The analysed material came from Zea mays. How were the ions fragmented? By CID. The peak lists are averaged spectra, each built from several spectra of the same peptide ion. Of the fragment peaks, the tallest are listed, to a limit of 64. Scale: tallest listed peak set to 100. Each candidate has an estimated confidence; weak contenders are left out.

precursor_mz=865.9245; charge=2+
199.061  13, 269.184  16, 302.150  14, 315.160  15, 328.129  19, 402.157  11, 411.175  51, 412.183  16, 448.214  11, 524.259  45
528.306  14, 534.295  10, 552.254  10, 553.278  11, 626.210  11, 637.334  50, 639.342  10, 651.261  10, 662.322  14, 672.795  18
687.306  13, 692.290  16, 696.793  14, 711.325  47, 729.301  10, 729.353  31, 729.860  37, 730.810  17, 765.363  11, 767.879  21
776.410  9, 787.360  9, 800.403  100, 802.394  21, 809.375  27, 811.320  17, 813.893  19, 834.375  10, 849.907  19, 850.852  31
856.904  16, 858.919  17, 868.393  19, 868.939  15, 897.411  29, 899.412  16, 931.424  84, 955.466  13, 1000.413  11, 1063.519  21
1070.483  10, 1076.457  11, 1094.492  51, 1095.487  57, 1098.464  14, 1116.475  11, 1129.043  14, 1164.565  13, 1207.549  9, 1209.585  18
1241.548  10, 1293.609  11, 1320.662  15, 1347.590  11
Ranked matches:
  IC(+57.02)HILYPGDESLEGK: confident
Modifications: carbamidomethylation on C2
Explained intensity: 48%
Fragment matches: y6 662.322, y8 834.375, y9 931.424, y10 1094.492, y11 1207.549, y12 1320.662, y13^2+ 729.353, y14^2+ 809.375, b3 411.175, b4 524.259, b5 637.334, b6 800.403, y3-H2O 315.160, y10-H2O 1076.457, precursor-H2O^2+ 856.904, b3 M+1 412.183, y13^2+ M+1 729.860, y10 M+1 1095.487